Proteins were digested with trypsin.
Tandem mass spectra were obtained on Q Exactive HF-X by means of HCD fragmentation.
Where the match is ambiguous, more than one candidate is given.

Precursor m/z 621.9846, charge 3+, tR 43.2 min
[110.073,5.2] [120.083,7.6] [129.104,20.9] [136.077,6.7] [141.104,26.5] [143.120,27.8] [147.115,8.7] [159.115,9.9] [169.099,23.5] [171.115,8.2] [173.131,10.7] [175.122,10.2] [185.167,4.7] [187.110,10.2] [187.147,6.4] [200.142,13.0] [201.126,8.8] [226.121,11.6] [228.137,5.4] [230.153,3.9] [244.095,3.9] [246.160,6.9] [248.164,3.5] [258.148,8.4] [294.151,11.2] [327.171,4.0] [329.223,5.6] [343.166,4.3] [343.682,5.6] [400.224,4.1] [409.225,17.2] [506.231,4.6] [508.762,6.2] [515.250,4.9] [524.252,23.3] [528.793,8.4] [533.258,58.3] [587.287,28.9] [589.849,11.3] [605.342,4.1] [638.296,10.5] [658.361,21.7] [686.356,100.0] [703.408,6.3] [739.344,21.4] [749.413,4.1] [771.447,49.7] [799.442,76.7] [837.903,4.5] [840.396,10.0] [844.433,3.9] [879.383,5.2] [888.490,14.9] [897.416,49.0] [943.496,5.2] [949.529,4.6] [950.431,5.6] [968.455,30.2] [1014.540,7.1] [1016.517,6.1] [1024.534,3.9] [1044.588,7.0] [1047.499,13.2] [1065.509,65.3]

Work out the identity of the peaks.
imm(Y) at 136.077; internal-PA-CO at 141.104; internal-AV-CO at 143.120; internal-PA at 169.099; internal-AV at 171.115; y1 at 175.122; internal-PAG at 226.121; y2 at 246.160; b5 2+ at 294.151; internal-PAGT at 327.171; b6 2+ at 343.682; b7 2+ at 400.224; y3 at 409.225; y4 at 524.252; y10 2+ at 533.258; b5 at 587.287; y5 at 638.296; a6 at 658.361; b6 at 686.356; y6 at 739.344; a7 at 771.447; b7 at 799.442; y7 at 840.396; y8 at 897.416; b9-H2O at 949.529; y9 at 968.455; y10-H2O at 1047.499; y10 at 1065.509

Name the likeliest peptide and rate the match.
RPMMAVIPAGTTNDYAR - near certain

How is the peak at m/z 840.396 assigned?
The peak at m/z 840.396 is y7: the last 7 residues (TTNDYAR), charge 1+.